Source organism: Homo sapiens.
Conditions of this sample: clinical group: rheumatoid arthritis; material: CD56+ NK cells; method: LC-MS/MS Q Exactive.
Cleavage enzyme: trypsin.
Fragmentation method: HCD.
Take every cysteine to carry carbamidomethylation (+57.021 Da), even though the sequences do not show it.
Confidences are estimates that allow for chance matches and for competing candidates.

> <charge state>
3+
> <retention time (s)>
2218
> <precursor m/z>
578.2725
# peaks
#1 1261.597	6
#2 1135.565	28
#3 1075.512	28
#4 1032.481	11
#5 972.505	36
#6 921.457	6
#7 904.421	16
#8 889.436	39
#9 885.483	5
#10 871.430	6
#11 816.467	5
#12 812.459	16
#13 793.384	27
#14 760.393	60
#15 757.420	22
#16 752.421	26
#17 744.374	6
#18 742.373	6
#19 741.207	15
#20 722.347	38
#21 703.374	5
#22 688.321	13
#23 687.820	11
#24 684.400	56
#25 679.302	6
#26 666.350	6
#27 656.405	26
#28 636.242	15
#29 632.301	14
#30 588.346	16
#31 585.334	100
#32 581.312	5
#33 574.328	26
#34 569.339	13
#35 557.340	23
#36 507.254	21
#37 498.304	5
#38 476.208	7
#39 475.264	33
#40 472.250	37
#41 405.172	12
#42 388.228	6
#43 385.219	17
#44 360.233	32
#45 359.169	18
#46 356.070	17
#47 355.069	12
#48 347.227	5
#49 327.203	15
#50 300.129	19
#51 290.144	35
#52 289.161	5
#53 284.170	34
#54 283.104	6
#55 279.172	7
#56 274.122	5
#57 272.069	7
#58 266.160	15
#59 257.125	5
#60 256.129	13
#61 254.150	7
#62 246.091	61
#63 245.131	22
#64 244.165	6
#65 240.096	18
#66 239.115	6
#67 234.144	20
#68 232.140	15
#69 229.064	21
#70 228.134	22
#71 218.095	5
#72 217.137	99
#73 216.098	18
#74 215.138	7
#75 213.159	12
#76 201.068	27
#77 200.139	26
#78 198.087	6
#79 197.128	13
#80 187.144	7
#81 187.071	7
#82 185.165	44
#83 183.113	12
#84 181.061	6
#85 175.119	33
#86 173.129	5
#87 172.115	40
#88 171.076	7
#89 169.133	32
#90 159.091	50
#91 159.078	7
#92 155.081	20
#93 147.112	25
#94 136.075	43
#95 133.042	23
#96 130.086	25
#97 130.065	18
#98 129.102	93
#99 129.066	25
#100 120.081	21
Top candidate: MNINGQWEGEVN(+0.98)GRK
Chance of being right: 99%
Other candidates: none in contention
Chemical formula: C72H113N23O25S | Calculated mass: 1731.7999 Da | Cleavages seen: 10 of 14 | Protein match: Crk-like protein (CRKL, P46109) | Location: 269-283 | Taxon: Homo sapiens | Measured neutral mass: 1731.796 Da
Peaks accounted for: y1 = 147.112, y3 = 360.233, y4 = 475.264, y5 = 574.328, y6 = 703.374, y7 = 760.393, y8 = 889.436, y9 = 1075.512, y12²⁺ = 687.820, y13²⁺ = 744.374, b2 = 246.091, b3 = 359.169, y1-H2O = 129.102, y1-NH3 = 130.086, y7-H2O = 742.373, y8-H2O = 871.430, y12-NH3²⁺ = 679.302, b2-NH3 = 229.064, a2 = 218.095, int. NGQ = 300.129, immonium W = 159.091, y12²⁺+i = 688.321